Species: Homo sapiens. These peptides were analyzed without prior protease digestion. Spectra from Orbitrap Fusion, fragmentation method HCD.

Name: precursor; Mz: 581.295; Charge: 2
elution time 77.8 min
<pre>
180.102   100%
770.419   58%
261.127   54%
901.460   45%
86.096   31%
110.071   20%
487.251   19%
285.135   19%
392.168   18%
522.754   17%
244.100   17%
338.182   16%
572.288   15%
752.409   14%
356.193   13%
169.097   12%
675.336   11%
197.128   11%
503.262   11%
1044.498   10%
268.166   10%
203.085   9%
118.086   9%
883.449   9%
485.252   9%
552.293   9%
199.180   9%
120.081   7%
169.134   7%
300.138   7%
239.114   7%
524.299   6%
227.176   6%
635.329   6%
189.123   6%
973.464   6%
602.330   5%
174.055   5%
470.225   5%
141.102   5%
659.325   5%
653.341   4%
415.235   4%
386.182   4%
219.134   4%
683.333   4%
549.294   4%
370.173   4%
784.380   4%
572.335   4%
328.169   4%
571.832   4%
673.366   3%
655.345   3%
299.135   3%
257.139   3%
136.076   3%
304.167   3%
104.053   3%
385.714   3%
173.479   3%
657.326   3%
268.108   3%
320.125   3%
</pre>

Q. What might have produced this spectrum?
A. LM[Oxidation]MPAVFHTV
How sure: 99%

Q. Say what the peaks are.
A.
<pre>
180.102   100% none
770.419   58% y7+
261.127   54% b2+
901.460   45% y8+
86.096   31% immonium L/I
110.071   20% immonium H
487.251   19% none
285.135   19% int FH
392.168   18% b3+
522.754   17% b9++
244.100   17% none
338.182   16% y3-H2O+
572.288   15% p-H2O++
752.409   14% y7-H2O+
356.193   13% y3+
169.097   12% int PA
675.336   11% none
197.128   11% b2-CH4SO+
503.262   11% y4+
1044.498   10% b9+
268.166   10% int PAV
203.085   9% none
118.086   9% y1+
883.449   9% y8-H2O+
485.252   9% y4-H2O+
552.293   9% int PAVFH
199.180   9% none
120.081   7% immonium F
169.134   7% none
300.138   7% int MPA
239.114   7% int HT
524.299   6% none
227.176   6% none
635.329   6% none
189.123   6% none
973.464   6% none
602.330   5% y5+
174.055   5% none
470.225   5% none
141.102   5% int PA-CO
659.325   5% b6+
653.341   4% int PAVFHT
415.235   4% int PAVF
386.182   4% int FHT
219.134   4% y2+
683.333   4% none
549.294   4% p-CH4SO++
370.173   4% none
784.380   4% none
572.335   4% none
328.169   4% b3-CH4SO+
571.832   4% none
673.366   3% y6+
655.345   3% none
299.135   3% none
257.139   3% int FH-CO
136.076   3% none
304.167   3% none
104.053   3% immonium M
385.714   3% y7++
173.479   3% none
657.326   3% none
268.108   3% none
320.125   3% none
</pre>

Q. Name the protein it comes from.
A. RB1-inducible coiled-coil protein 1 (RB1CC1, Q8TDY2), residues 106 to 115.

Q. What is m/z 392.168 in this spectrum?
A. m/z 392.168: b3+, the first 3 residues (LMM), charge 1+.